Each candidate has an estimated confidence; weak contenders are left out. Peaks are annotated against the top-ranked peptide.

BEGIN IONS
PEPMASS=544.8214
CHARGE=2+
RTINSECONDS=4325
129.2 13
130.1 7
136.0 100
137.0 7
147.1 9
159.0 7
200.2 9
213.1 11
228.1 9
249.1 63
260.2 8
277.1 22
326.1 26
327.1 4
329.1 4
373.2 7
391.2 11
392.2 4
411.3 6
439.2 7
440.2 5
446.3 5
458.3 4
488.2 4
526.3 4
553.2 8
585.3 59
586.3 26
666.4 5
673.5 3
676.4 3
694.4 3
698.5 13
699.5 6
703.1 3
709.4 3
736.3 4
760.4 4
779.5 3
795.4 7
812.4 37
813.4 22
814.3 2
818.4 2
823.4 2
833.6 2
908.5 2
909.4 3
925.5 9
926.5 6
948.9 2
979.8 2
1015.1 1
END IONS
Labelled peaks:
ion	m/z
y1 +K	147.1
y2 +I	260.2
y4 +DI	488.2
y5 +P	585.3
y6 +I	698.5
y7 +N	812.4
y8 +L	925.5
b2 +YL	277.1
b3 +N	391.2
y1-H2O	129.2
y7-NH3	795.4
y8-NH3	908.5
a2	249.1
b3 M+1	392.2
y5 M+1	586.3
y6 M+1	699.5
y7 M+1	813.4
y8 M+1	926.5
Likeliest peptide: YLNIPDIIK
How sure: firm
Mods: none | Error: +0.5 ppm | Bond coverage: 7 of 8 | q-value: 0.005 | Measured neutral mass: 1087.628 Da | Cleavage: one end was not made by the enzyme

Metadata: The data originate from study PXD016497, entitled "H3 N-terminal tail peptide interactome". organism=Xenopus laevis. The enzyme used for digestion was trypsin. Recorded with HCD fragmentation (instrument: Orbitrap Fusion). Fragments were measured at unit resolution, so match them within 0.5 m/z.